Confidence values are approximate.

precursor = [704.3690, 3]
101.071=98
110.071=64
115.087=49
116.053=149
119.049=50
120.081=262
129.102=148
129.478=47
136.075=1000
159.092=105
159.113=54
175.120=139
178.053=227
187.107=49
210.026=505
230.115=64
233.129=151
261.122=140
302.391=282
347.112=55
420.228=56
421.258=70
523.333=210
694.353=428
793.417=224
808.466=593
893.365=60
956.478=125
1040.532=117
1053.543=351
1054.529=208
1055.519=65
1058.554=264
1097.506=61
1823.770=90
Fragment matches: y1 (175.120); y3 (421.258); y6 (694.353); y7 (793.417); y8 (956.478); y9 (1053.543); b5 (523.333); b8 (808.466); b10 (1058.554); b2-NH3 2+ (120.081); b10-H2O (1040.532); int(VS-CO) (159.113); int(VS) (187.107); int(PY-CO) (233.129); int(PY) (261.122); Y immonium (136.075)
Top hit: RVPAVLGDYSPYVSADFVR (0.90)
Monoisotopic mass: 2110.0847 Da
Precursor error: +0.2 ppm
Explained intensity: 64%
Precursor neutral mass: 2110.085 Da

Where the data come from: Protease used: trypsin. Instrument used: Orbitrap Fusion. Fragment m/z values are singly charged equivalents where a charge could be assigned, and as recorded otherwise.